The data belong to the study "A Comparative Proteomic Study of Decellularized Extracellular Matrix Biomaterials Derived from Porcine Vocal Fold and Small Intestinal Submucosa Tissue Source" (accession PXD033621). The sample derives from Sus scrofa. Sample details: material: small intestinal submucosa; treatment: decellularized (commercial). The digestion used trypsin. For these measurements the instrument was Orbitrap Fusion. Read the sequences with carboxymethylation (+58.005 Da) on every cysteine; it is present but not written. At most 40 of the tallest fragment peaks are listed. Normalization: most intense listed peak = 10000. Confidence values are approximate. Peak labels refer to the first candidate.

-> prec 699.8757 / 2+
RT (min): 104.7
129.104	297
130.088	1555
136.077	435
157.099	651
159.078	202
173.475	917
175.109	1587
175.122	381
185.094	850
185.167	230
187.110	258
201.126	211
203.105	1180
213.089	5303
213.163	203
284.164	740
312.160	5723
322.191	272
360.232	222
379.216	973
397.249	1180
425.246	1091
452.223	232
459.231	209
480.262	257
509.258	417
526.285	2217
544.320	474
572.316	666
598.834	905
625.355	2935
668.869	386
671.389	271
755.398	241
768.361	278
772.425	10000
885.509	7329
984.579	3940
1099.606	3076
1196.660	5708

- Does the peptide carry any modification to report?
  Nope.

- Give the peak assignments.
  175.12 [y(1)], 322.19 [y(2)], 379.22 [y(3)], 526.29 [y(4)], 625.36 [y(5)], 772.43 [y(6)], 885.51 [y(7)], 984.58 [y(8)], 1099.61 [y(9)], 1196.66 [y(10)], 598.83 [y(10)^2], 203.11 [b(2)], 509.26 [y(4)-NH3], 755.40 [y(6)-NH3], 185.09 [b(2)-H2O], 175.11 [a(2)], 185.17 [int VI-CO], 213.09 [int PD], 213.16 [int VI], 312.16 [int PDV], 360.23 [int VIF], 425.25 [int PDVI], 572.32 [int PDVIF], 671.39 [int PDVIFV]

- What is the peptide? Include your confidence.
  TTPDVIFVFGFR
Estimated confidence: very high, 99%

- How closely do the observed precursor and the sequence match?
  The expected m/z is 699.8744, making the error +1.8 ppm.

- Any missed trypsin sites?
  No missed cleavages.

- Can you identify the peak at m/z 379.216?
  Assignment for m/z 379.216: y(3), i.e. the last 3 residues (GFR), charge 1+.

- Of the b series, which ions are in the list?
  b2.